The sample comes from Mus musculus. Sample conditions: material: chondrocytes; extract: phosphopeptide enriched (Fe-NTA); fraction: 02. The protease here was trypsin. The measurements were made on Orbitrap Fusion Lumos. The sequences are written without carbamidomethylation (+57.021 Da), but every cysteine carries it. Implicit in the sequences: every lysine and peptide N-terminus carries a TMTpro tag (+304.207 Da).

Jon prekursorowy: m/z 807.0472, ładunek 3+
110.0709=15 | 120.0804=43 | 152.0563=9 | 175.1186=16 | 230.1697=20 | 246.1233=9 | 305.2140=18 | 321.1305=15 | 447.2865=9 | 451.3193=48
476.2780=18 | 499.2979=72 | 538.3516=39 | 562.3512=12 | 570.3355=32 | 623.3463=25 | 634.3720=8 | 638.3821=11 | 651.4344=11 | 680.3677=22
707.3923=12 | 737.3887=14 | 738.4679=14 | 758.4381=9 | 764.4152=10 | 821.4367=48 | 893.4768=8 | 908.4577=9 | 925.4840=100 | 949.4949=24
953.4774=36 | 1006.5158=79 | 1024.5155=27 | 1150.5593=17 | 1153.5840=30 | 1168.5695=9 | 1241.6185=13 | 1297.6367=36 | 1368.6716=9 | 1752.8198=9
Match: GNFGGS(ph)FAGSFGGAGGHAPGVAR, probability 0.99
Modifications: phosphorylation on S6 | Formula: C97[13C]7H153N30[15N]2O33P | Bond coverage: 15 of 22 | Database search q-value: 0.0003 | Species: Mus musculus | Order not fixed by the main ion series: G1-N2, S6-F7, G9-S10, G13-A14, P19-A22
Marked peaks: 1006.5158 is y12, 499.2979 is y5, 821.4367 is y9, 120.0804 is imm F, 953.4774 is b7-H3PO4, 1297.6367 is y15, 570.3355 is y6, 1153.5840 is y13, 1024.5155 is b8-H3PO4, 623.3463 is b3, 949.4949 is y11, 680.3677 is b4, 305.2140 is tag ion, 476.2780 is b2, 175.1186 is y1, 110.0709 is imm H, 737.3887 is b5, 707.3923 is y7, 764.4152 is y8, 1368.6716 is y16, 1168.5695 is b10-H3PO4